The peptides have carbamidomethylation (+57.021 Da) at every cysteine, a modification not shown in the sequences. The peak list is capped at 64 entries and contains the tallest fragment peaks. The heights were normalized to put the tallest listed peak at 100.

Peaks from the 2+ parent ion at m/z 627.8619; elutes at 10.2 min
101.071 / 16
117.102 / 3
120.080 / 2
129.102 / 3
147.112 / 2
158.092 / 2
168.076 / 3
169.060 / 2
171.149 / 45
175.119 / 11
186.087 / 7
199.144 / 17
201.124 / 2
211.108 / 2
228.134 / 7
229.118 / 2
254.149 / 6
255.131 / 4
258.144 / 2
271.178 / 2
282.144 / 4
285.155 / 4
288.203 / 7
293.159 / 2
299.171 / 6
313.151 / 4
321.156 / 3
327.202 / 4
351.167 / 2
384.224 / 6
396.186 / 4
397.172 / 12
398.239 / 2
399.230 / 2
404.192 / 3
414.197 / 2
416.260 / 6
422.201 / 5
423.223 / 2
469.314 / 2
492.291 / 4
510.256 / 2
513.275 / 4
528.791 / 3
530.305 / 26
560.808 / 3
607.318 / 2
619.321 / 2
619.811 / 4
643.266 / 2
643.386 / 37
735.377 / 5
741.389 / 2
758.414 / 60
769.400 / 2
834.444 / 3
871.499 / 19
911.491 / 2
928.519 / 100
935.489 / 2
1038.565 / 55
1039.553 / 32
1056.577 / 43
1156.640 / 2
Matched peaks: 175.119 = y1; 288.203 = y2; 416.260 = y3; 530.305 = y4; 643.386 = y5; 758.414 = y6; 871.499 = y7; 928.519 = y8; 1056.577 = y9; 528.791 = y9(2+); 199.144 = b2; 327.202 = b3; 384.224 = b4; 158.092 = y1-17; 271.178 = y2-17; 399.230 = y3-17; 513.275 = y4-17; 741.389 = y6-17; 911.491 = y8-17; 1038.565 = y9-18; 1039.553 = y9-17; 171.149 = a2; 186.087 = int. QG; 201.124 = int. ID-28; 228.134 = int. VQ; 229.118 = int. ID; 285.155 = int. VQG; 299.171 = int. QGI; 398.239 = int. VQGI; 414.197 = int. QGID; 101.071 = immonium Q
Interpretation: VVQGIDLNQIR
Estimated probability: 0.99
Calculated mass: 1253.7092 Da; Error: +0.0 ppm; Intensity explained: 84%

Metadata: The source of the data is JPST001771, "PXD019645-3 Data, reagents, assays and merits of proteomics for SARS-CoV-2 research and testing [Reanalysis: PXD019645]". The sample: material: cells. The proteins had been digested by trypsin. The data come from Orbitrap Fusion Lumos.